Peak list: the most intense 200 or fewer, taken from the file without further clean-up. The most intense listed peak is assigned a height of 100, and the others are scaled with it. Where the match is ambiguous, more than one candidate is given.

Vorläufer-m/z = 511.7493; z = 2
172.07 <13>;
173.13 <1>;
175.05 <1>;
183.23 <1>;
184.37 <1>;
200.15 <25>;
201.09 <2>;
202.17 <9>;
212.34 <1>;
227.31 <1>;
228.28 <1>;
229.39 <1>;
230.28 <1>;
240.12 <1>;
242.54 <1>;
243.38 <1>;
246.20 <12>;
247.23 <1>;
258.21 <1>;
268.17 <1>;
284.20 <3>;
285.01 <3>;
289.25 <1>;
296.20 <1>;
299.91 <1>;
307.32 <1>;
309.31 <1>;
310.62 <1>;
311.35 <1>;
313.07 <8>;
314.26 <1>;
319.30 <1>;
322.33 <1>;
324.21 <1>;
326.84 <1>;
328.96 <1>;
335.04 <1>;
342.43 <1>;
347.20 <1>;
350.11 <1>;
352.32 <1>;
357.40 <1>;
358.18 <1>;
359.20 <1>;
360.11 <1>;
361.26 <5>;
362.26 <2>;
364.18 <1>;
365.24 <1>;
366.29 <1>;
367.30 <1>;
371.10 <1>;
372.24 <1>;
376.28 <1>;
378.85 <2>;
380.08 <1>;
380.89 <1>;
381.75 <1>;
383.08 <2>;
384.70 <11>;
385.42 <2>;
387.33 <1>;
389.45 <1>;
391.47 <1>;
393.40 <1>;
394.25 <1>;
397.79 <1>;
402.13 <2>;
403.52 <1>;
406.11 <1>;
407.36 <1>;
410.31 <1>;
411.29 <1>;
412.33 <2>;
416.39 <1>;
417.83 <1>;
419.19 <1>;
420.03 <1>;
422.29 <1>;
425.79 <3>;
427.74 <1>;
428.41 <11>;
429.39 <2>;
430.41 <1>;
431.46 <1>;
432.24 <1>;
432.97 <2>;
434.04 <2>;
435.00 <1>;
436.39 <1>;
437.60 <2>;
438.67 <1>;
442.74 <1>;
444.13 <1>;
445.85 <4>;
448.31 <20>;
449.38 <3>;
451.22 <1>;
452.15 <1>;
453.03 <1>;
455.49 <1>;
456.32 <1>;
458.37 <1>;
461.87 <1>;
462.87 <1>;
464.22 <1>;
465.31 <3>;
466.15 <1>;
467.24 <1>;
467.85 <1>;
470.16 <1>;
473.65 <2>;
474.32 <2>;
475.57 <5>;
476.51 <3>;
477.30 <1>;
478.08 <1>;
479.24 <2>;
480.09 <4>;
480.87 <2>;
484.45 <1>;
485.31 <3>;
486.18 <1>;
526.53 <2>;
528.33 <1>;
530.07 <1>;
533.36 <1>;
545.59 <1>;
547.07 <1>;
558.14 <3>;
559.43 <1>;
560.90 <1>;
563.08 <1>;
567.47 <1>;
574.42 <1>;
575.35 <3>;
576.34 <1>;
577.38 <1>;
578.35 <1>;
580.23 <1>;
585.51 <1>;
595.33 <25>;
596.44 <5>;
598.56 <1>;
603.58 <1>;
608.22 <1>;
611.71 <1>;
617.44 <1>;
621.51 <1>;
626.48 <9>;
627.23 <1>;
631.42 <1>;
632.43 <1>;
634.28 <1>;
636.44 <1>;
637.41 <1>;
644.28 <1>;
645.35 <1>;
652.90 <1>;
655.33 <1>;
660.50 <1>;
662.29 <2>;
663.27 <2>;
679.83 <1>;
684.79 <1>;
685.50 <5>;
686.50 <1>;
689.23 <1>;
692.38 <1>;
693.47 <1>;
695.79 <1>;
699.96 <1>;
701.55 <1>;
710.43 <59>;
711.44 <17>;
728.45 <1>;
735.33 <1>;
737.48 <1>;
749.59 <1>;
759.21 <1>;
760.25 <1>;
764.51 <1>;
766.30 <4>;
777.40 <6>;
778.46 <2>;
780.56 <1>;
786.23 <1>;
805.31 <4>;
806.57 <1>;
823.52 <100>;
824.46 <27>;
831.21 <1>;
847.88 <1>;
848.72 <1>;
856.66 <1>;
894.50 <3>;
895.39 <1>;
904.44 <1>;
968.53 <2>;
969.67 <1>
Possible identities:
* (cam)-AALDFSDAR (65%)
Annotation: 246.20 [y2] | 361.26 [y3] | 448.31 [y4] | 595.33 [y5] | 710.43 [y6] | 823.52 [y7] | 412.33 [y7++] | 894.50 [y8] | 200.15 [b2] | 428.41 [b4] | 575.35 [b5] | 662.29 [b6] | 777.40 [b7] | 172.07 [a2] | 362.26 [y3 iso1] | 429.39 [b4 iso1] | 449.38 [y4 iso1] | 576.34 [b5 iso1] | 596.44 [y5 iso1] | 711.44 [y6 iso1] | 778.46 [b7 iso1] | 824.46 [y7 iso1] | 895.39 [y8 iso1]

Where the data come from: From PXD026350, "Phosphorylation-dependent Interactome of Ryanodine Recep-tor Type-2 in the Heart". Sampled organism(s): Mus musculus. Sample conditions: material: heart ventricle lysate; treatment: anti-RyR2 antibody. The digesting enzyme was trypsin. Fragment spectra were generated by CID and measured on LTQ Orbitrap Discovery. Expect fragment mass errors of up to 0.5 m/z.